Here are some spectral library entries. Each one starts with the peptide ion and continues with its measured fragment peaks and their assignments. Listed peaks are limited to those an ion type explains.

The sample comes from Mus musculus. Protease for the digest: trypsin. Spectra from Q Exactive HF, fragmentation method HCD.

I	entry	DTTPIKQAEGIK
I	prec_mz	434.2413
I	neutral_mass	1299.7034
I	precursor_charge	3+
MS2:
101.07 : 4% imm Q
102.06 : 7% imm E
129.10 : 89% y1-18
130.09 : 33% y1-17
143.12 : 4% int GI-28
147.11 : 47% y1
159.11 : 3% y3^2
171.11 : 10% int GI
181.10 : 6% int TP-18
183.15 : 70% int PI-28
189.09 : 74% a2
199.07 : 52% b2-18
199.11 : 12% int TP
211.14 : 19% int PI
217.08 : 27% b2
242.19 : 4% y2-18
294.18 : 7% int TPI-18
300.12 : 32% b3-18
312.19 : 5% int TPI
314.18 : 4% y6-18^2
317.22 : 34% y3
328.53 : 24% y9^3
339.24 : 12% int PIK
371.19 : 5% int AEGI
378.72 : 5% y7-17^2
387.23 : 20% y7^2
428.25 : 12% y4-18
443.77 : 20% y8^2
446.26 : 15% y4
457.24 : 5% int KQAE
467.30 : 5% int PIKQ
483.79 : 12% y9-17^2
492.30 : 100% y9^2
517.30 : 33% y5
533.82 : 8% y10-18^2
534.32 : 10% y10-18^2+i
538.34 : 5% int PIKQA
542.82 : 39% y10^2
627.35 : 18% y6-18
628.33 : 24% y6-17
645.36 : 41% y6
755.44 : 6% y7-18
773.45 : 81% y7
886.53 : 30% y8
//
ID confidence: 99%